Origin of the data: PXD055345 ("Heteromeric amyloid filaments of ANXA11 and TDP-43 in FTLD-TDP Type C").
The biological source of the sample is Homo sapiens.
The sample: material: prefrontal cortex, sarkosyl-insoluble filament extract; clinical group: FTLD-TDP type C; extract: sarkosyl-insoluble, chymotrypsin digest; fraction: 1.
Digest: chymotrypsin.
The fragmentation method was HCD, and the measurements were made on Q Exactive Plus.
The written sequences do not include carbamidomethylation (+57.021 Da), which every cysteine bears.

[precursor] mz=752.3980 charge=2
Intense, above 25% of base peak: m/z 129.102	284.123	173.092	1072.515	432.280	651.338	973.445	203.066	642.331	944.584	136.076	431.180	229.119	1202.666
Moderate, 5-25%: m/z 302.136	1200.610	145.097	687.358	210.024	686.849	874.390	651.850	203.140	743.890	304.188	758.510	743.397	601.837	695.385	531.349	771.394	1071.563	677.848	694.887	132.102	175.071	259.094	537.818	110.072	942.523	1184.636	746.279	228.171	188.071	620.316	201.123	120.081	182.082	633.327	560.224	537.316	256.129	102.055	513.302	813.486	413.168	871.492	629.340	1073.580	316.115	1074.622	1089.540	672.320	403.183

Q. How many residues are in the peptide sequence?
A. 14 residues in total.

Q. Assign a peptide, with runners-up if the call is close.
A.
  DSVEEGEKVVKTAL, 0.99

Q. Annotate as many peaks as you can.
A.
284.123  b3-H2O
173.092  int. TA
1072.515  b10
432.280  y4
651.338  b12(2+)
973.445  b9
203.066  b2
642.331  b12-H2O(2+)
944.584  y9
431.180  b4
229.119  int. VE
1202.666  y11
302.136  b3
1200.610  b11
145.097  int. TA-CO
686.849  b13(2+)
874.390  b8
203.140  y2
743.890  precursor-NH3(2+)
304.188  y3
758.510  y7
743.397  precursor-H2O(2+)
601.837  y11(2+)
695.385  y13(2+) M+1
531.349  y5
677.848  b13-H2O(2+)
694.887  y13(2+)
132.102  y1
175.071  a2
259.094  int. EE
537.818  y10(2+) M+1
1184.636  y11-H2O
746.279  b7
228.171  int. KV
201.123  int. VE-CO
560.224  b5
537.316  y10(2+)
102.055  immonium E
413.168  b4-H2O
316.115  int. EEG
403.183  a4

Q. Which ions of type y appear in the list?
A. y1, y2, y3, y4, y5, y7, y9, y10, y11 and y13.

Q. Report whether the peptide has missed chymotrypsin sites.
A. No site was missed.

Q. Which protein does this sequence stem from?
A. Peroxisomal multifunctional enzyme type 2 (HSD17B4, P51659), residues 74 to 87.

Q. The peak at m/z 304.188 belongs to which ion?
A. Peak m/z 304.188 -> y3: the last 3 residues (TAL), charge 1+.